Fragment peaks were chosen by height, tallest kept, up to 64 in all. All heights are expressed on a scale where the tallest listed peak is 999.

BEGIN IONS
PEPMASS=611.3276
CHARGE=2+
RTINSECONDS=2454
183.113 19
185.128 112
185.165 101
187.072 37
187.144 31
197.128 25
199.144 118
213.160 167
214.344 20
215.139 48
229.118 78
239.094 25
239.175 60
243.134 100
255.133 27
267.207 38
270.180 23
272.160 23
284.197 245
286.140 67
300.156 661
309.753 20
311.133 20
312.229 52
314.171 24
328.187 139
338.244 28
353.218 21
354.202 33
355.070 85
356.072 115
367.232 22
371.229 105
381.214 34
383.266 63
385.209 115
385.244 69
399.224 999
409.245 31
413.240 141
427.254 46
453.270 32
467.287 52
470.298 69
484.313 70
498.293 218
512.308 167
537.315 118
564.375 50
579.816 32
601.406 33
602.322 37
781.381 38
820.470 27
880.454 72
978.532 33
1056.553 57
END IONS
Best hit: LDLVSNELYR [0.90]
Precursor mass error: +0.4 ppm
Intensity explained: 4%
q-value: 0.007
From protein: Metallo-beta-lactamase superfamily protein (CT0598, Q8KET4)
Residues: 456-465
Species: Chlorobaculum tepidum
Matched peaks:
229.118 → b2
880.454 → y7
781.381 → y6
602.322 → p-H2O²⁺

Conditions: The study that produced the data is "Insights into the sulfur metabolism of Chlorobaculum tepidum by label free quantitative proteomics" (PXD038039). This sample is of Chlorobaculum tepidum TLS origin. Sample conditions: material: extracellular sulfur globules; time: 20 hours post incubation. The digesting enzyme was trypsin. The fragmentation method was HCD.